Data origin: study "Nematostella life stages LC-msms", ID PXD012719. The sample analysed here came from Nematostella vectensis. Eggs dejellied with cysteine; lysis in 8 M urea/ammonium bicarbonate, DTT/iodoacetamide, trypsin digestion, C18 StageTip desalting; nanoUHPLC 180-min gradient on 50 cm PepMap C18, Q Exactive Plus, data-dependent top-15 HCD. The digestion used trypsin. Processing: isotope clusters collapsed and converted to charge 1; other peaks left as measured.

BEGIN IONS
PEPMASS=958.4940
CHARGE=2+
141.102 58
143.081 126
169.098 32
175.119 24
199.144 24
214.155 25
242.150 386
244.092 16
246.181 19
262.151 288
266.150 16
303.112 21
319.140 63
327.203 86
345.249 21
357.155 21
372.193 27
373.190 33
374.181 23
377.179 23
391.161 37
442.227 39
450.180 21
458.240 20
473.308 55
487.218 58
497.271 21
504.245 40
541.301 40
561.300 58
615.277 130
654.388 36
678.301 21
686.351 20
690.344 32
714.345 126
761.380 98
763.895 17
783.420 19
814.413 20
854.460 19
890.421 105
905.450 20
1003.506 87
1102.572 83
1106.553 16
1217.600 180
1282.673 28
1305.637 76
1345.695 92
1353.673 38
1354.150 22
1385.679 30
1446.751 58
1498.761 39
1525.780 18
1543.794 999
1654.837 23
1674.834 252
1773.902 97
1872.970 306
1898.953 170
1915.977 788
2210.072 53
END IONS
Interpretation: (carb)-VVMPTKDVIEAEAIDSR (very likely)
Modified residues: carbamylation on the N-terminus | Molecular formula: C81H138N22O29S | Calculated mass: 1914.9721 Da | Mass error: +0.7 ppm | Explained intensity: 70% | Cleavages seen: 15 of 16 | Protein: Thypedin (NEMVEDRAFT_v1g238389, A7RHW3) | Measured neutral mass: 1914.973 Da
Peak annotations:
* 143.081 = b1+
* 175.119 = y1+
* 214.155 = a2+
* 242.150 = b2+
* 262.151 = y2+
* 327.203 = int. PTK
* 373.190 = b3+
* 377.179 = y3+
* 442.227 = int. PTKD
* 458.240 = int. MPTK
* 541.301 = int. PTKDV
* 561.300 = y5+
* 690.344 = y6+
* 761.380 = y7+
* 763.895 = y14-NH3++
* 814.413 = b7+
* 890.421 = y8+
* 1003.506 = y9+
* 1102.572 = y10+
* 1217.600 = y11+
* 1345.695 = y12+
* 1446.751 = y13+
* 1525.780 = y14-H2O+
* 1543.794 = y14+
* 1654.837 = b15+
* 1674.834 = y15+
* 1773.902 = y16+
* 1915.977 = precursor+